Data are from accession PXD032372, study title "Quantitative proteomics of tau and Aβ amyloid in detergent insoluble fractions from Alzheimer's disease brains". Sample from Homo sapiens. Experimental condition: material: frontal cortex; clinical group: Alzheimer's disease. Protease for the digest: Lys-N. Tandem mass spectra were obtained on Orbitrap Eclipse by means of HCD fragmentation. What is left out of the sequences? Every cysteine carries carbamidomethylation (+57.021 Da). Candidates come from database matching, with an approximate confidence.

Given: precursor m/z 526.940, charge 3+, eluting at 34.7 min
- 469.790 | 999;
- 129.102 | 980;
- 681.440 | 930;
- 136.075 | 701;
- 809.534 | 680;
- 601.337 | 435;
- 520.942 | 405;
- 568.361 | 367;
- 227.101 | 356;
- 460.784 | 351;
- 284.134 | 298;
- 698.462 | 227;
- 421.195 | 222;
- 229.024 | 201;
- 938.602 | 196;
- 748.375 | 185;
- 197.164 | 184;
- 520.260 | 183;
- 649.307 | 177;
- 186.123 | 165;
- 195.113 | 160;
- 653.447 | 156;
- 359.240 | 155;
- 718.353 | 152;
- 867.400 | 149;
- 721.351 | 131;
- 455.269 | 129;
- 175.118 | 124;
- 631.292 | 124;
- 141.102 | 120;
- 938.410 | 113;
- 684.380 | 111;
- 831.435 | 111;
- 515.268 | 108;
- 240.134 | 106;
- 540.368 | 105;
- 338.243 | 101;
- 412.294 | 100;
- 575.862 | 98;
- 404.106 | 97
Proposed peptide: KIQM[+15.9949]SNLM[+15.9949]NQARL (confidence 90%)
Modified residues: oxidation on M4 and oxidation on M8; Molecular formula: C64H115N21O21S2; Theoretical neutral mass: 1577.8018 Da; Intensity explained: 15%; Bond coverage: 4 of 12; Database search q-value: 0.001; Source protein: V-type proton ATPase subunit E 1 (ATP6V1E1, P36543); Species: Homo sapiens; Residues the ladder does not order: K1-N6, N9-Q10, A11-L13
Fragment matches: 359.240: y3+, 520.942: prec-H2O+++, 601.337: y5+, 684.380: y6-CH4SO+, 718.353: b6+, 748.375: y6+, 831.435: b7+